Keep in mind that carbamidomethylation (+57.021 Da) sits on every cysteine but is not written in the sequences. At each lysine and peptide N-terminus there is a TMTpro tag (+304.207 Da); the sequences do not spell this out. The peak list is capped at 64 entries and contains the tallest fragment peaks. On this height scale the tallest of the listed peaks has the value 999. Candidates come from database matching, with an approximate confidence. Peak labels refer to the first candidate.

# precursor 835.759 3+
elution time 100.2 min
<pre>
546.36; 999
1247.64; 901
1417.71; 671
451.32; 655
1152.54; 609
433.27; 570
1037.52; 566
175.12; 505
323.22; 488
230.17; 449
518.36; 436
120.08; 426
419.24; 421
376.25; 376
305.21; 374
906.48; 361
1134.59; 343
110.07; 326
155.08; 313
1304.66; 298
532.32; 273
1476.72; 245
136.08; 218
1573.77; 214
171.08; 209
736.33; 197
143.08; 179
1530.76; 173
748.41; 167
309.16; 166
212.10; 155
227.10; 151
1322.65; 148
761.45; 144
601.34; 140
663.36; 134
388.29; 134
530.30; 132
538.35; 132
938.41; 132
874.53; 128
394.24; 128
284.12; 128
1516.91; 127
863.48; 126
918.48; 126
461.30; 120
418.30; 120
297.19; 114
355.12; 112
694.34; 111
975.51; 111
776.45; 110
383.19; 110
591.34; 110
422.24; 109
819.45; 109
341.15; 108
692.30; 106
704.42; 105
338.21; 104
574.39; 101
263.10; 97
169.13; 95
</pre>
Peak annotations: 546.36 b3; 1247.64 y11; 1417.71 y13; 433.27 b2; 175.12 y1; 518.36 a3; 120.08 imm F; 419.24 y3; 376.25 b1; 305.21 whole tag; 1134.59 y10; 1304.66 y12; 532.32 y4; 171.08 int. P(ox)G; 143.08 int. P(ox)G-CO; 1530.76 y14; 227.10 int. P(ox)P(ox); 663.36 y5; 284.12 int. GP(ox)P(ox); 863.48 y7; 918.48 b7; 975.51 b8; 776.45 y6; 341.15 int. GP(ox)P(ox)G
Call: AGLP(ox)GSDGP(ox)P(ox)GP(ox)P(ox)GTSLMLPFR (0.70); else another sequence or form (0.30)
Precursor neutral mass: 2504.255 Da

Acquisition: Organism of origin: Mus musculus. Sample details: material: chondrocytes; extract: total protein (unenriched); fraction: 09. Proteolytic enzyme: trypsin. Source instrument: Orbitrap Fusion Lumos.